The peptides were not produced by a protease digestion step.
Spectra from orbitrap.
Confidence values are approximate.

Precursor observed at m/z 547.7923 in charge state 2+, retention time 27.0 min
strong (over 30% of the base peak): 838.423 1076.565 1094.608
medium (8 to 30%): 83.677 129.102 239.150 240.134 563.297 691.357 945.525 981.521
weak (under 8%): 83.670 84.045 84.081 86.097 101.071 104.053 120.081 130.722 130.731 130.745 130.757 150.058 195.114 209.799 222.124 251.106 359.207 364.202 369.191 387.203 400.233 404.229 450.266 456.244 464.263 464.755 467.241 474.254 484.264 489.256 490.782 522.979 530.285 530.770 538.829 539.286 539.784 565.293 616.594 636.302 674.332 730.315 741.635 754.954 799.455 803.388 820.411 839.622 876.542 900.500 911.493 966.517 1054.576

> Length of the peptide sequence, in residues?
9 residues.

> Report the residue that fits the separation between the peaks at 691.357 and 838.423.
A gap of 147.066 fits phenylalanine (F), residue mass 147.068.

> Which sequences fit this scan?
QKFQGRVTM [99%]

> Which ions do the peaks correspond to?
84.045,Q-NH3 immonium
84.081,K-NH3 immonium
101.071,a1
104.053,M immonium
120.081,F immonium
150.058,y1
239.150,b2-H2O
240.134,b2-NH3
251.106,y2
364.202,b6-H2O++
387.203,b3-NH3
404.229,b3
464.263,b8-H2O++
464.755,b8-NH3++
489.256,int FQGR
563.297,y5
674.332,y6-NH3
691.357,y6
820.411,y7-H2O
838.423,y7
945.525,b8
966.517,y8